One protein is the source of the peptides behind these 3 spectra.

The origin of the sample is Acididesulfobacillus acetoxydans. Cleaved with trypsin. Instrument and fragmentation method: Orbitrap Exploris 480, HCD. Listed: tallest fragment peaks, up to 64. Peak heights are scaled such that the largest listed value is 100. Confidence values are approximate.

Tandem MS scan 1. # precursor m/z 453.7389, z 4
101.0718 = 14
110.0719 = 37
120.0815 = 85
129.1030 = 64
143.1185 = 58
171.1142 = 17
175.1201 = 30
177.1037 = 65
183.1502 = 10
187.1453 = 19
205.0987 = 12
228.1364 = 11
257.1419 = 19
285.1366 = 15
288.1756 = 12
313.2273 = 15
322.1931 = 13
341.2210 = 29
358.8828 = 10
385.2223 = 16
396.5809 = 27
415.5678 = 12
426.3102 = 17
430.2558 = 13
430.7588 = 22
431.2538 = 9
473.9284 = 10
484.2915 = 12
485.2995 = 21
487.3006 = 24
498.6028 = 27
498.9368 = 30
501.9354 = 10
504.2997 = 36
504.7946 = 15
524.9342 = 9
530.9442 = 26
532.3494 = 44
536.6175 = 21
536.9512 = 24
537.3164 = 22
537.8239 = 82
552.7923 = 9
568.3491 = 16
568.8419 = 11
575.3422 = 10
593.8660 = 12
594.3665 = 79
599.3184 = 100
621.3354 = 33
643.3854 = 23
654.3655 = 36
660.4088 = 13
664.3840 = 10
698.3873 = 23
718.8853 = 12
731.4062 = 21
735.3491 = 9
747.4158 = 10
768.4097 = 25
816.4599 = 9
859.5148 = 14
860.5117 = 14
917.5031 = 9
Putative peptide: GFNGEGDKYLGVPFRR
Probability: 0.99
Lower-ranked matches: none in contention
Marked peaks:
101.0718 = 14 <?>
110.0719 = 37 <?>
120.0815 = 85 <immonium F>
129.1030 = 64 <?>
143.1185 = 58 <?>
171.1142 = 17 <?>
175.1201 = 30 <y1>
177.1037 = 65 <a2>
183.1502 = 10 <?>
187.1453 = 19 <?>
205.0987 = 12 <b2>
228.1364 = 11 <?>
257.1419 = 19 <?>
285.1366 = 15 <?>
288.1756 = 12 <y4 2+>
313.2273 = 15 <?>
322.1931 = 13 <?>
341.2210 = 29 <?>
358.8828 = 10 <?>
385.2223 = 16 <?>
396.5809 = 27 <?>
415.5678 = 12 <?>
426.3102 = 17 <?>
430.2558 = 13 <?>
430.7588 = 22 <?>
431.2538 = 9 <?>
473.9284 = 10 <?>
484.2915 = 12 <?>
485.2995 = 21 <?>
487.3006 = 24 <?>
498.6028 = 27 <y13 3+>
498.9368 = 30 <y13 3+ M+1>
501.9354 = 10 <?>
504.2997 = 36 <y8 2+>
504.7946 = 15 <?>
524.9342 = 9 <?>
530.9442 = 26 <?>
532.3494 = 44 <?>
536.6175 = 21 <y14 3+>
536.9512 = 24 <y14 3+ M+1>
537.3164 = 22 <?>
537.8239 = 82 <?>
552.7923 = 9 <?>
568.3491 = 16 <y9 2+>
568.8419 = 11 <?>
575.3422 = 10 <y4>
593.8660 = 12 <?>
594.3665 = 79 <?>
599.3184 = 100 <?>
621.3354 = 33 <?>
643.3854 = 23 <?>
654.3655 = 36 <y11 2+>
660.4088 = 13 <?>
664.3840 = 10 <?>
698.3873 = 23 <?>
718.8853 = 12 <y12 2+>
731.4062 = 21 <?>
735.3491 = 9 <?>
747.4158 = 10 <?>
768.4097 = 25 <?>
816.4599 = 9 <?>
859.5148 = 14 <?>
860.5117 = 14 <?>
917.5031 = 9 <?>

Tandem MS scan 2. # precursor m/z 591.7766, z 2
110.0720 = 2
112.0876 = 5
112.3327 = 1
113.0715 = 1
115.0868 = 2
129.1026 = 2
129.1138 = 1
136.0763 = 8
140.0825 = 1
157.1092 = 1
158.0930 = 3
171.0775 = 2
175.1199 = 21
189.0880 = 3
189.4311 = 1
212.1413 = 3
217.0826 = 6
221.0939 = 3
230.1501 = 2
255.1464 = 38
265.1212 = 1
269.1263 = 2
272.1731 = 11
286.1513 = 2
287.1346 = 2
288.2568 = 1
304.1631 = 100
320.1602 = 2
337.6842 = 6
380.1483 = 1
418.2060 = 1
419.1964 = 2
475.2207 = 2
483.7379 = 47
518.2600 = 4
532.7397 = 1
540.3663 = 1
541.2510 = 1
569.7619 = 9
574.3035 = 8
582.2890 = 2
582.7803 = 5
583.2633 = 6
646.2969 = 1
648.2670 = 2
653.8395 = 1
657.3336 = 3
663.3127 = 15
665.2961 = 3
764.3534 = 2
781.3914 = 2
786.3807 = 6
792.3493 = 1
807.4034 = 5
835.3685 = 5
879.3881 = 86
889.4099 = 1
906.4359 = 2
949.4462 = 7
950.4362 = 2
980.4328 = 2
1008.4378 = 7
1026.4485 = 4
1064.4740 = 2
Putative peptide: TDYERVDER
Probability: 0.99
Lower-ranked matches: none in contention
Marked peaks:
110.0720 = 2 <?>
112.0876 = 5 <immonium R-NH3>
112.3327 = 1 <?>
113.0715 = 1 <?>
115.0868 = 2 <?>
129.1026 = 2 <?>
129.1138 = 1 <immonium R>
136.0763 = 8 <immonium Y>
140.0825 = 1 <?>
157.1092 = 1 <y1-H2O>
158.0930 = 3 <y1-NH3>
171.0775 = 2 <?>
175.1199 = 21 <y1>
189.0880 = 3 <a2>
189.4311 = 1 <?>
212.1413 = 3 <?>
217.0826 = 6 <b2>
221.0939 = 3 <?>
230.1501 = 2 <?>
255.1464 = 38 <?>
265.1212 = 1 <?>
269.1263 = 2 <?>
272.1731 = 11 <?>
286.1513 = 2 <y2-H2O>
287.1346 = 2 <y2-NH3>
288.2568 = 1 <?>
304.1631 = 100 <y2>
320.1602 = 2 <?>
337.6842 = 6 <y5 2+>
380.1483 = 1 <b3>
418.2060 = 1 <?>
419.1964 = 2 <y3>
475.2207 = 2 <y7-NH3 2+>
483.7379 = 47 <y7 2+>
518.2600 = 4 <y4>
532.7397 = 1 <y8-NH3 2+>
540.3663 = 1 <?>
541.2510 = 1 <y8 2+>
569.7619 = 9 <?>
574.3035 = 8 <?>
582.2890 = 2 <?>
582.7803 = 5 <?>
583.2633 = 6 <p-NH3 2+>
646.2969 = 1 <?>
648.2670 = 2 <b5-NH3>
653.8395 = 1 <?>
657.3336 = 3 <y5-NH3>
663.3127 = 15 <?>
665.2961 = 3 <b5>
764.3534 = 2 <b6>
781.3914 = 2 <?>
786.3807 = 6 <y6-NH3>
792.3493 = 1 <?>
807.4034 = 5 <?>
835.3685 = 5 <?>
879.3881 = 86 <b7>
889.4099 = 1 <?>
906.4359 = 2 <?>
949.4462 = 7 <y7-NH3>
950.4362 = 2 <?>
980.4328 = 2 <a8>
1008.4378 = 7 <b8>
1026.4485 = 4 <?>
1064.4740 = 2 <y8-NH3>

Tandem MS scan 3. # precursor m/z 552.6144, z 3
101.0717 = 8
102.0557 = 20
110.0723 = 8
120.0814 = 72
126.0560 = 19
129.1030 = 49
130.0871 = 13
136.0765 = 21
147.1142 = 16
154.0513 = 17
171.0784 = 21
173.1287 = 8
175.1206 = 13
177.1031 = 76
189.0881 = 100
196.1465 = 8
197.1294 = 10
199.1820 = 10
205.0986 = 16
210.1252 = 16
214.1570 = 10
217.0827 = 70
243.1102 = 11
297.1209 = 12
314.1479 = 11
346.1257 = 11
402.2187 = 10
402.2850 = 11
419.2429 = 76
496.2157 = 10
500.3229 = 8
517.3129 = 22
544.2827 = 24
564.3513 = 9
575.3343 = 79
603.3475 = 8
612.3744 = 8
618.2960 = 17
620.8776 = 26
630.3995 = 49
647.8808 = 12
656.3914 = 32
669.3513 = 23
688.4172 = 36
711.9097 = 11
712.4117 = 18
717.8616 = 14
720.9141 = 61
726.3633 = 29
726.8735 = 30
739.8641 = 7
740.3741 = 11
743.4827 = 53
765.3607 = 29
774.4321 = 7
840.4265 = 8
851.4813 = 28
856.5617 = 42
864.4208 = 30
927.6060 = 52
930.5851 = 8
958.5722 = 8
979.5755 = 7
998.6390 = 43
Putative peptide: GFNGEGDKYLGVPFR
Probability: 0.99
Lower-ranked matches: none in contention
Marked peaks:
101.0717 = 8 <?>
102.0557 = 20 <immonium E>
110.0723 = 8 <?>
120.0814 = 72 <immonium F>
126.0560 = 19 <?>
129.1030 = 49 <?>
130.0871 = 13 <?>
136.0765 = 21 <immonium Y>
147.1142 = 16 <?>
154.0513 = 17 <?>
171.0784 = 21 <?>
173.1287 = 8 <?>
175.1206 = 13 <y1>
177.1031 = 76 <a2>
189.0881 = 100 <?>
196.1465 = 8 <?>
197.1294 = 10 <?>
199.1820 = 10 <?>
205.0986 = 16 <b2>
210.1252 = 16 <y3 2+>
214.1570 = 10 <?>
217.0827 = 70 <?>
243.1102 = 11 <?>
297.1209 = 12 <?>
314.1479 = 11 <?>
346.1257 = 11 <?>
402.2187 = 10 <y3-NH3>
402.2850 = 11 <?>
419.2429 = 76 <y3>
496.2157 = 10 <?>
500.3229 = 8 <?>
517.3129 = 22 <?>
544.2827 = 24 <?>
564.3513 = 9 <?>
575.3343 = 79 <y5>
603.3475 = 8 <?>
612.3744 = 8 <?>
618.2960 = 17 <?>
620.8776 = 26 <?>
630.3995 = 49 <?>
647.8808 = 12 <?>
656.3914 = 32 <?>
669.3513 = 23 <y12 2+>
688.4172 = 36 <y6>
711.9097 = 11 <?>
712.4117 = 18 <?>
717.8616 = 14 <y13-NH3 2+>
720.9141 = 61 <?>
726.3633 = 29 <?>
726.8735 = 30 <?>
739.8641 = 7 <?>
740.3741 = 11 <?>
743.4827 = 53 <?>
765.3607 = 29 <?>
774.4321 = 7 <?>
840.4265 = 8 <?>
851.4813 = 28 <y7>
856.5617 = 42 <?>
864.4208 = 30 <?>
927.6060 = 52 <?>
930.5851 = 8 <?>
958.5722 = 8 <?>
979.5755 = 7 <y8>
998.6390 = 43 <?>
Probably mixed in: SEEANQAALLLDRVK, charge 3, m/z 552.97; its peaks: y1 147.1142, b2 217.0827, b3 346.1257, y3 402.2850, y4 517.3129, y5 630.3995, y6 743.4827, y7 856.5617, y8 927.6060, y9 998.6390

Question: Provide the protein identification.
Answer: Metallo-beta-lactamase super protein (DEACI_0683, A0A8S0WLJ8).

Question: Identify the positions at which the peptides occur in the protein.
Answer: GFNGEGDKYLGVPFR (102-116), GFNGEGDKYLGVPFRR (102-117), TDYERVDER (150-158).

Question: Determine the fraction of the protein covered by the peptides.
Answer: 9%, that is 25 of 278 residues.